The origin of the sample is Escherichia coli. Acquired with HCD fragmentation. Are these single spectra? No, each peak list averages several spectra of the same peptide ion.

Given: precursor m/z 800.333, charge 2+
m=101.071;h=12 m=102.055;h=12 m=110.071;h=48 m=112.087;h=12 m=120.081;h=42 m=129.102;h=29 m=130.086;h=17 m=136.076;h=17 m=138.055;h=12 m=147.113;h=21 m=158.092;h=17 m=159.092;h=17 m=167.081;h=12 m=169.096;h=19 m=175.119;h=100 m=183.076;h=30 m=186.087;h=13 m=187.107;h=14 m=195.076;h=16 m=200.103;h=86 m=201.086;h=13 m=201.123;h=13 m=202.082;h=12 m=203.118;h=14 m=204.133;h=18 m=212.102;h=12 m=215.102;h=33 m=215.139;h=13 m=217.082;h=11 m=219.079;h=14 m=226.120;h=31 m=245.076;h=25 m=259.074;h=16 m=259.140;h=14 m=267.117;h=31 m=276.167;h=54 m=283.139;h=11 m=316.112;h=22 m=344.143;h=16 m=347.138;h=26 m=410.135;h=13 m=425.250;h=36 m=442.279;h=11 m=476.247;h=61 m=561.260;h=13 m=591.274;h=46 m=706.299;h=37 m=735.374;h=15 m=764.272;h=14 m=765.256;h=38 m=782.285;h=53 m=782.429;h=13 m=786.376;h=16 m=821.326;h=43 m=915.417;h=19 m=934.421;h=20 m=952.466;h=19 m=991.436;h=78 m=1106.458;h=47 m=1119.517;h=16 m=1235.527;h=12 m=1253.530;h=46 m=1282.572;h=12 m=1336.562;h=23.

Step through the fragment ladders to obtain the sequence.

The precursor has m/z 800.333 and charge 2+, which gives a neutral mass of 1598.651 Da.

For the y series, read from the C-terminus and start from water plus a proton (19.018):
y1 175.119: +156.101 = R
y2 276.167: +101.048 = T
y4 476.247: +200.080 = possibly A + E, or C + P
y5 591.274: +115.027 = D
y6 706.299: +115.025 = D
y7 821.326: +115.027 = D
y8 934.421: +113.095 = L/I
y9 991.436: +57.015 = G
y10 1106.458: +115.022 = D
y11 1253.530: +147.072 = F
Intact peptide (MH+) less the final y ion: 346.13 = residues not identified by this step

b series, read from the N-terminus, starting from a proton (1.007):
b2 200.103: +199.096 = possibly A + Q
b3 347.138: +147.035 = M(+15.99)

Combined: {199.096}M[Oxidation]FDGLDDD{200.080}TR. These steps give only the mass of each gap. Leu and Ile weigh the same, so both are written L.

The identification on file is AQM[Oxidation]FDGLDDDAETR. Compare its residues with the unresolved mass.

AQ accounts for the 199.096 gap (calc. 199.096).
AE accounts for the 200.080 gap (calc. 200.080).
The whole peptide comes to 1598.652 Da, against 1598.651 measured.

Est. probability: 0.99
Peak identities:
101.071: immonium Q
102.055: immonium E
112.087: immonium R-NH3
120.081: immonium F
158.092: y1-NH3
175.119: y1
183.076: b2-NH3
200.103: b2
201.086: int AE
259.140: y2-NH3
276.167: y2
283.139: b3-CH4SO
316.112: int DAE
344.143: int LDD
347.138: b3
410.135: int M[Oxidation]FD
476.247: y4
591.274: y5
706.299: y6
821.326: y7
934.421: y8
991.436: y9
1106.458: y10
1235.527: y11-H2O
1253.530: y11
1336.562: y12-CH4SO